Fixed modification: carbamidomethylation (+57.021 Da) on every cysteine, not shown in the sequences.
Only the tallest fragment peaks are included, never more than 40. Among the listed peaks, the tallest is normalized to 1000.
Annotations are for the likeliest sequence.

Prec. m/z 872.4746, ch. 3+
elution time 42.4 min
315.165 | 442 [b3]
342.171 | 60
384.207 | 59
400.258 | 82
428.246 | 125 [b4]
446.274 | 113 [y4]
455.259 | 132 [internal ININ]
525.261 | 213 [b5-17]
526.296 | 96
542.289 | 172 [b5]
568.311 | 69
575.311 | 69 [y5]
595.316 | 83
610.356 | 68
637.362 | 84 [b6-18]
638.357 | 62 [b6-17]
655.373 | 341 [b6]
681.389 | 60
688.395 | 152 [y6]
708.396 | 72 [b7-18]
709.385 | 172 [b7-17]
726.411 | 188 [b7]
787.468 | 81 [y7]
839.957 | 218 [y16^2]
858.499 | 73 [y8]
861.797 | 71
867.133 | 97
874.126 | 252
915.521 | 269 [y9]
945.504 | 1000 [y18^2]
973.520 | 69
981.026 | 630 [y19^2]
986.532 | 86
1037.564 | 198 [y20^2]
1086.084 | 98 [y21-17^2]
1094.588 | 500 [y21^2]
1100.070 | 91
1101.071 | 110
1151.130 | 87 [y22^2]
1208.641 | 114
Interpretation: SININLAPNPSHLETVGAVIEGITR (confident)
Modifications: none; Elemental formula: C114H191N33O37; Calculated monoisotopic mass: 2614.4079 Da; Mass error: -2.3 ppm; Share of listed intensity explained: 79%; Cleavages seen: 12 of 24; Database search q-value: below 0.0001; Neutral mass: 2614.402 Da

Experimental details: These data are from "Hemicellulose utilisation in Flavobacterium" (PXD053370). Origin (species): Flavobacterium sp. F52. Conditions of this sample: strain: DSM2064 (UW101); material: whole cells; medium: minimal A medium with xyloglucan. The proteins had been digested by trypsin. Run on Orbitrap Fusion.